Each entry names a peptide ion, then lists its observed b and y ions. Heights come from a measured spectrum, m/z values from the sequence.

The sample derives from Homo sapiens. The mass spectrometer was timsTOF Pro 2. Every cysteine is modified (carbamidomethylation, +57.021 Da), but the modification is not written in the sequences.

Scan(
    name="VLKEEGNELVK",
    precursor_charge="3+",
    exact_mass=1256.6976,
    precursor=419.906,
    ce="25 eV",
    peaks=[(523.280, 1000, "y9²⁺"), (579.822, 1000, "y10²⁺"), (917.457, 803, "y8"), (1012.531, 788, "b9"), (788.415, 727, "y7"), (470.297, 682, "b4"), (659.372, 576, "y6"), (488.308, 500, "y4"), (770.404, 500, "b7"), (359.265, 379, "y3"), (1045.552, 348, "y9"), (246.181, 303, "y2"), (899.447, 303, "b8")]
)

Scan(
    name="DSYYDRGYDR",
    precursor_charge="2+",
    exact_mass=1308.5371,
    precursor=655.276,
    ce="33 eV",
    peaks=[(366.130, 1000, "b3"), (1020.406, 973, "b8"), (453.209, 919, "y3"), (1135.433, 919, "b9"), (290.146, 297, "y2")]
)

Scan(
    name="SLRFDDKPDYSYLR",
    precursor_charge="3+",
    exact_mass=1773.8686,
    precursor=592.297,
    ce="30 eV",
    peaks=[(537.764, 1000, "b9²⁺"), (457.224, 983, "y7²⁺"), (538.298, 720, "y4"), (701.362, 669, "y5"), (619.320, 644, "b5"), (431.725, 636, "b7²⁺"), (816.389, 585, "y6"), (734.347, 559, "b6"), (351.184, 517, "y5²⁺"), (862.442, 390, "b7"), (1074.521, 373, "b9"), (480.251, 365, "b8²⁺"), (357.224, 356, "b3"), (451.266, 347, "y3"), (913.441, 178, "y7"), (578.785, 102, "y9²⁺"), (636.299, 85, "y10²⁺"), (844.426, 85, "y13²⁺")]
)

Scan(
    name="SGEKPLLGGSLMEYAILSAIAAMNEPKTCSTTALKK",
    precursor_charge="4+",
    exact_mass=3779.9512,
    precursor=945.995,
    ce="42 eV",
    peaks=[(932.487, 1000, "y17²⁺"), (840.426, 972, "y15²⁺"), (767.385, 944, "b15²⁺"), (804.908, 944, "y14²⁺"), (617.845, 903, "y11²⁺"), (1068.064, 806, "y20²⁺"), (725.419, 750, "b7"), (739.388, 722, "y13²⁺"), (1306.177, 667, "y24²⁺"), (1160.124, 653, "y22²⁺"), (585.813, 611, "b12²⁺"), (968.006, 569, "y18²⁺"), (650.334, 556, "b13²⁺"), (1124.606, 542, "y21²⁺"), (1386.719, 528, "b27²⁺"), (274.103, 431, "b3"), (731.866, 403, "b14²⁺"), (875.945, 403, "y16²⁺"), (1011.522, 375, "y19²⁺"), (926.494, 361, "b10"), (908.487, 333, "y8"), (823.927, 319, "b16²⁺"), (1170.619, 319, "b12"), (1241.656, 319, "y23²⁺"), (463.751, 306, "b10²⁺"), (1039.578, 278, "b11"), (1608.808, 167, "y14"), (1299.661, 153, "b13"), (454.747, 139, "y8²⁺"), (1371.697, 139, "y25²⁺")]
)

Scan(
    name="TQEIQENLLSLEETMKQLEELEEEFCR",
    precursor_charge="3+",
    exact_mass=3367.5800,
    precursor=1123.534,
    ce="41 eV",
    peaks=[(359.156, 1000, "b3"), (482.218, 958, "y3"), (1570.244, 854, "y25²⁺"), (600.299, 833, "b5"), (611.261, 833, "y4"), (472.240, 417, "b4"), (985.945, 250, "y15²⁺")]
)

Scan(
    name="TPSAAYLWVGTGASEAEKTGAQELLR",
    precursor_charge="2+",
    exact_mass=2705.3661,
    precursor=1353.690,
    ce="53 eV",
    peaks=[(530.330, 1000, "y4"), (887.495, 1000, "y8"), (1144.632, 837, "y10"), (1344.712, 744, "y12"), (704.361, 233, "b7")]
)

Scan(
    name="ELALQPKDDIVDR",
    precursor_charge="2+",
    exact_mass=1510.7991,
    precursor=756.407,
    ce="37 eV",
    peaks=[(314.171, 1000, "b3"), (957.500, 867, "y8"), (895.488, 495, "b8"), (502.298, 409, "y4"), (1085.559, 343, "y9"), (1198.643, 333, "y10"), (427.255, 314, "b4"), (555.314, 276, "b5"), (617.325, 219, "y5"), (243.134, 200, "b2"), (1337.695, 152, "b12"), (732.352, 105, "y6"), (1269.680, 105, "y11"), (1010.515, 95, "b9")]
)

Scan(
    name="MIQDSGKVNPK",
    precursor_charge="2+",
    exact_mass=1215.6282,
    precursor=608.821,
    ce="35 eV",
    peaks=[(585.372, 1000, "y5"), (729.425, 906, "y7"), (844.452, 750, "y8"), (760.366, 703, "b7"), (457.277, 688, "y4"), (859.434, 672, "b8"), (642.393, 625, "y6"), (972.511, 578, "y9"), (632.271, 547, "b6"), (244.166, 344, "y2"), (973.477, 344, "b9"), (358.208, 188, "y3"), (488.217, 156, "b4")]
)

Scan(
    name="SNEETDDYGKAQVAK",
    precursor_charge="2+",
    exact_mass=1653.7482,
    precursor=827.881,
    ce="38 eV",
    peaks=[(701.430, 1000, "y7"), (218.150, 974, "y2"), (1338.544, 908, "b12"), (864.494, 763, "y8"), (1324.638, 684, "y12"), (317.218, 500, "y3"), (1195.595, 474, "y11"), (460.167, 382, "b4"), (791.269, 382, "b7"), (561.215, 368, "b5"), (1094.548, 329, "y10"), (644.409, 316, "y6"), (979.521, 316, "y9"), (516.314, 303, "y5"), (1139.449, 171, "b10")]
)

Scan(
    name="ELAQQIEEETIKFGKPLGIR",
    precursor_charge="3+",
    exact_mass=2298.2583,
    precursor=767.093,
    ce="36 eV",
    peaks=[(865.496, 1000, "y15²⁺"), (679.911, 567, "y12²⁺"), (570.288, 500, "b5"), (1015.641, 500, "y9"), (555.361, 483, "y5"), (744.433, 483, "y13²⁺"), (508.324, 450, "y9²⁺"), (314.171, 417, "b3"), (921.486, 417, "b16²⁺"), (683.456, 375, "y6"), (1070.500, 325, "b9"), (1029.073, 317, "y18²⁺"), (887.546, 267, "y8"), (288.203, 233, "y2"), (444.277, 217, "y8²⁺"), (929.525, 217, "y16²⁺"), (615.390, 208, "y11²⁺"), (740.478, 208, "y7"), (1128.725, 208, "y10"), (808.954, 183, "y14²⁺"), (1229.773, 125, "y11"), (564.866, 100, "y10²⁺"), (442.230, 92, "b4"), (345.224, 83, "y3"), (993.555, 83, "y17²⁺")]
)